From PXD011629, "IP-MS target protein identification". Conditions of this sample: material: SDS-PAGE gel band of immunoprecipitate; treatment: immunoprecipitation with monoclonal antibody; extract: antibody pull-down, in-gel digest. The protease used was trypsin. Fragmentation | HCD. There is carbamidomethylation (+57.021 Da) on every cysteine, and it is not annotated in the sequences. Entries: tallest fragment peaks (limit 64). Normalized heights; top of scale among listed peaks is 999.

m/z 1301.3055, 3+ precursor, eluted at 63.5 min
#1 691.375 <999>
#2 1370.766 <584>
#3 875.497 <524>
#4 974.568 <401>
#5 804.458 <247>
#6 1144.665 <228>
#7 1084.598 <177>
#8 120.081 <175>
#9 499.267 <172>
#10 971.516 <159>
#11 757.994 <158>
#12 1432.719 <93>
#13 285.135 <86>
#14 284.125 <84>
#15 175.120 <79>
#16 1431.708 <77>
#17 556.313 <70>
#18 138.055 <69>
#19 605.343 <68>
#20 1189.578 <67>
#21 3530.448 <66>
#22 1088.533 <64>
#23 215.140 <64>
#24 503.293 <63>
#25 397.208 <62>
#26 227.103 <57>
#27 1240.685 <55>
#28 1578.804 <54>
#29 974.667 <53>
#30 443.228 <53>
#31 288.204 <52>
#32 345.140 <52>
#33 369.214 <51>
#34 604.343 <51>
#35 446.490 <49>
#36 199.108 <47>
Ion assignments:
- 175.120: y_1 +R
- 288.204: y_2 +L
- 503.293: y_4 +NT
- 604.343: y_5 +T
- 691.375: y_6 +S
- 804.458: y_7 +I
- 875.497: y_8 +A
- 974.568: y_9 +V
- 1144.665: y_11 +GI
- 1370.766: y_13 +PE
- 285.135: b_2 +FH
- 499.267: b_4 +LT
- 1088.533: b_9
- 1189.578: b_10 +T
- 1431.708: b_12 +LE
- 199.108: TP internal
- 215.140: LT internal
- 227.103: PE internal
- 284.125: PEG internal
- 345.140: SEQ internal
- 397.208: PEGI internal
- 120.081: Imm-F
- 1432.719: b_12 iso1
Top hit: FHLTPLSYETLEYASGFASEQCPEGIVAISTNTLR
Confidence: high
Modified residues: only the fixed ones
Chemical formula: C174H265N43O57S
Calculated mass: 3900.8880 Da
Precursor mass error: +1.7 ppm
Backbone bonds with an ion: 15 of 34
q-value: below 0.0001
Protein: Splicing factor 3B subunit 3 (sf3b3, Q1LVE8)
Location: 729-763
Precursor neutral mass: 3900.895 Da